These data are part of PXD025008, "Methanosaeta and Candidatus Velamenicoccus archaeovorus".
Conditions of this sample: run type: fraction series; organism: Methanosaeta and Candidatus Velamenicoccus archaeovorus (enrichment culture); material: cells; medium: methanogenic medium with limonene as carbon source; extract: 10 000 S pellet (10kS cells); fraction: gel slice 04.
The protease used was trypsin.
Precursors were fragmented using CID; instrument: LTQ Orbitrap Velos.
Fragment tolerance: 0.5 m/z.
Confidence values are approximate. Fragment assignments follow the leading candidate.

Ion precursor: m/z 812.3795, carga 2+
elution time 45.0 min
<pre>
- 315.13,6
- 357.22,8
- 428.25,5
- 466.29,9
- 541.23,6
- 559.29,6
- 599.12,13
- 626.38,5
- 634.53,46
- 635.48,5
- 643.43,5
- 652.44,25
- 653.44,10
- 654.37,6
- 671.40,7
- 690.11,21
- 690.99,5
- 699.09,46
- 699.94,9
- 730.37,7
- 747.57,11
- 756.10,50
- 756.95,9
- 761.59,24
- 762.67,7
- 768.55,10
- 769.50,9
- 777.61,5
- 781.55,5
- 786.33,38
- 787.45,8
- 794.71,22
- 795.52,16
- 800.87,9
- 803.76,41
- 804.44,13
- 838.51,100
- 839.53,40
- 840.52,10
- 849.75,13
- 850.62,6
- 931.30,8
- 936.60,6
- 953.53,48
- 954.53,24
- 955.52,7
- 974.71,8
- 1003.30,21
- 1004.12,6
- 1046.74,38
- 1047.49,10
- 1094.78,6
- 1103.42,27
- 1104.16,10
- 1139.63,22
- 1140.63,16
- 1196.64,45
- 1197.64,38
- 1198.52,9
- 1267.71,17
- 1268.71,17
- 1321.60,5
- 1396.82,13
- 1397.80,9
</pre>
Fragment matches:
m/z 466.29: y3
m/z 652.44: y4
m/z 781.55: y5
m/z 838.51: y6
m/z 953.53: y7
m/z 1139.63: y8
m/z 1196.64: y9
m/z 599.12: y9^2
m/z 1267.71: y10
m/z 634.53: y10^2
m/z 1396.82: y11
m/z 699.09: y11^2
m/z 756.10: y12^2
m/z 357.22: b3
m/z 428.25: b4
m/z 671.40: b6
m/z 786.33: b7
m/z 1321.60: b11
m/z 936.60: y7-17
m/z 690.11: y11-18^2
m/z 643.43: a6
m/z 803.76: p-18^2
m/z 653.44: y4 isotope
m/z 787.45: b7 isotope
m/z 839.53: y6 isotope
m/z 1140.63: y8 isotope
m/z 1197.64: y9 isotope
m/z 1268.71: y10 isotope
m/z 1397.80: y11 isotope
Putative IDs:
* INEAGWDGEWYKR - 99%
Modifications: none; Elemental formula: C74H102N20O22; Calculated monoisotopic mass: 1622.7478 Da; Error: -2.0 ppm; Share of listed intensity explained: 64%; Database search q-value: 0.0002; Precursor neutral mass: 1622.744 Da; Order taken from the database: K12-R13